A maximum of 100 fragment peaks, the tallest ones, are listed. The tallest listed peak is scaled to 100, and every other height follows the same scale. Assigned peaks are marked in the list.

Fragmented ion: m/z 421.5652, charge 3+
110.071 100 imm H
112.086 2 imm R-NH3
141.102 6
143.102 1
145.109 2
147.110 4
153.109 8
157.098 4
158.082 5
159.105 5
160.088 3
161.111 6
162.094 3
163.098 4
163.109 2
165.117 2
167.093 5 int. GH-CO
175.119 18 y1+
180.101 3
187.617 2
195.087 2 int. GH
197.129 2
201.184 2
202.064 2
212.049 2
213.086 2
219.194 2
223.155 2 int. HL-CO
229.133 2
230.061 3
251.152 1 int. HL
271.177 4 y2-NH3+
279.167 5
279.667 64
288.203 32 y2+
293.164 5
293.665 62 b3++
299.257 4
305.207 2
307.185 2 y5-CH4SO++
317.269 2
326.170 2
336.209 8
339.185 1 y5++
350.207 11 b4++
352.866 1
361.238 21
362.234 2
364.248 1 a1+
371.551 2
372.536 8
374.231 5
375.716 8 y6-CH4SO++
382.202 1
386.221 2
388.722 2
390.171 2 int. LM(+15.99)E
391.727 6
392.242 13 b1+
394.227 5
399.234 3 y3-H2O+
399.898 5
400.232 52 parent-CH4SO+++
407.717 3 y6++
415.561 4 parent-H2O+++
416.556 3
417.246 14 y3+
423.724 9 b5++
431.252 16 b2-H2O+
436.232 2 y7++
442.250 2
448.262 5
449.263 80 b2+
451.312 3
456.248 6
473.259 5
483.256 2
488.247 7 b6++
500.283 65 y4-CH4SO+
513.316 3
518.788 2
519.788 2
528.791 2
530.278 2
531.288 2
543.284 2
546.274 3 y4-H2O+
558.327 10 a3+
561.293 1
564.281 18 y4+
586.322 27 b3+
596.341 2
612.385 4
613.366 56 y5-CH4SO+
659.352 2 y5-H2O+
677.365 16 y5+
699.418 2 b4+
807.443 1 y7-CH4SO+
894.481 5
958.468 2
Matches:
#1 (+304.21)-SGHLM(+15.99)ELR [99%]
Precursor error: -1.4 ppm; Matched intensity: 70%; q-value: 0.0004; Taxon: Phaeodactylum tricornutum

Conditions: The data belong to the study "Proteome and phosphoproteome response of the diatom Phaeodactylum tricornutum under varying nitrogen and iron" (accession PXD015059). The sample comes from Phaeodactylum tricornutum. Sample details: material: cells. The proteins had been digested by trypsin. The instrument used was LTQ Orbitrap Velos.